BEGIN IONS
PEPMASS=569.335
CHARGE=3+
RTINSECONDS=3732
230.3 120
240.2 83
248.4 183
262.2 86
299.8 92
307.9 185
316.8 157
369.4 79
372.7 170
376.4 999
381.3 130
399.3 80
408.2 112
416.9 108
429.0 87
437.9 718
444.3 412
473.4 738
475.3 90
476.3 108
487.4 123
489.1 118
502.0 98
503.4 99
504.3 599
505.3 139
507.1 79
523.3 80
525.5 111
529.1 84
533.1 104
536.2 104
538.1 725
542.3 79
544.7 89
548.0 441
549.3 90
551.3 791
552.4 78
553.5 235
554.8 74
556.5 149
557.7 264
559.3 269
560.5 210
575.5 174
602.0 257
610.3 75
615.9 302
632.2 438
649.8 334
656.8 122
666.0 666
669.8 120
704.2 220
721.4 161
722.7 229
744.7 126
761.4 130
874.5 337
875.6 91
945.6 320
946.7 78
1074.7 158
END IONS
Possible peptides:
- (tmt)-FVVEK(ac)AEQQK(tmt) (high)
Chemical formula: C72[13C]8H130N16[15N]2O22
Intensity explained: 57%
Bonds covered: 9 of 9
Source protein: Prohibitin 1 (PHB1, P35232)
Labelled peaks:
- y1, 376.4
- y2, 504.3
- y3, 632.2
- y3^2, 316.8
- y4, 761.4
- y4^2, 381.3
- y5^2, 416.9
- y6^2, 502.0
- y8^2, 615.9
- y9^3, 444.3
- b2, 476.3
- b3, 575.5
- b5, 874.5
- b5^2, 437.9
- b6, 945.6
- b6^2, 473.4
- b7, 1074.7
- b7^2, 538.1
- b8^2, 602.0
- b9^2, 666.0
- y2-17, 487.4
- b5-18^2, 429.0
- y2 isotope, 505.3
- b5 isotope, 875.6
- b6 isotope, 946.7

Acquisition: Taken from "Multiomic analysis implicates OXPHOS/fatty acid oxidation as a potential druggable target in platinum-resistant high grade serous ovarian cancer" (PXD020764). Material from Homo sapiens was analysed. Cell lysates digested, acetyl-lysine peptides enriched with an antibody, TMT-10plex labelled with a pooled bridge channel, analysed by LC-MS/MS on an Orbitrap Fusion. Recorded for this sample: material: cells; health: high grade serous ovarian cancer; extract: acetyl-lysine peptide enrichment (acetylome); multiplexed conditions: cell line pairs (platinum-sensitive and resistant), carboplatin 8 h, 24 h or vehicle, plus bridge channel. The digestion used trypsin. MS instrument: Orbitrap Fusion | fragmentation: CID. Fragment tolerance: 0.5 m/z.